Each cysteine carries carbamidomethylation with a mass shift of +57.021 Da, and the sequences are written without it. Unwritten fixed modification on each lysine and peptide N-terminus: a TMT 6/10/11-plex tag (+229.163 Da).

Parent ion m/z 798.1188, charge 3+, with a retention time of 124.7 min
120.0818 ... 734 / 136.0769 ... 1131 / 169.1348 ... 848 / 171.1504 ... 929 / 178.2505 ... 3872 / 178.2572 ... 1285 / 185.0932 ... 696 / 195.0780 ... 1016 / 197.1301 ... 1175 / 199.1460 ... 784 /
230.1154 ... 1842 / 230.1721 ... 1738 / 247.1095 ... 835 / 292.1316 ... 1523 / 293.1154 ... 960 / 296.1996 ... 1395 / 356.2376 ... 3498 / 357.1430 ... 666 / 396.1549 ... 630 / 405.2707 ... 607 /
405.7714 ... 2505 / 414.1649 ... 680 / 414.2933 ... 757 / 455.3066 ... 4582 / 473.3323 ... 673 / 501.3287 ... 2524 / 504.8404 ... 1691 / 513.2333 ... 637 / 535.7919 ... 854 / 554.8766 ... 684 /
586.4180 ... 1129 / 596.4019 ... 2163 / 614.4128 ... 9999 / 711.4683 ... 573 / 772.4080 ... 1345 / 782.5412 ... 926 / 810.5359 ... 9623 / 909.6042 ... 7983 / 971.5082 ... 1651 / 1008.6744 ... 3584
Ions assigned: imm. Y at 136.0769 | internal-PV-CO at 169.1348 | internal-VV-CO at 171.1504 | internal-PV at 197.1301 | internal-VV at 199.1460 | internal-TQ at 230.1154 | tag ion at 230.1721 | y(2)-H2O at 292.1316 | y(2)-NH3 at 293.1154 | internal-PVV at 296.1996 | b(2) at 414.2933 | a(3) at 473.3323 | b(3) at 501.3287 | a(4) at 586.4180 | b(4)-H2O at 596.4019 | b(4) at 614.4128 | b(5) at 711.4683 | a(6) at 782.5412 | b(6) at 810.5359 | b(7) at 909.6042 | b(8) at 1008.6744
Proposed peptide: LASIPVVVVATTAGTGSEVTQY
Certainty: fairly high, 90%
Modified residues: only the fixed ones
Molecular formula: C104[13C]4H179N24[15N]O35
Monoisotopic mass: 2391.3100 Da
Mass error: +10.3 ppm
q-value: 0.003
Organism: Desulfitobacterium hafniense
Termini: one end was not made by the enzyme

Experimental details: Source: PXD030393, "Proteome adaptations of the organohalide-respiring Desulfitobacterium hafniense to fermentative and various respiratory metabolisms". The sample analysed here came from Desulfitobacterium hafniense DCB-2. Enzymatic digestion was performed using trypsin. Tandem mass spectra were obtained on Orbitrap Fusion Lumos by means of HCD fragmentation.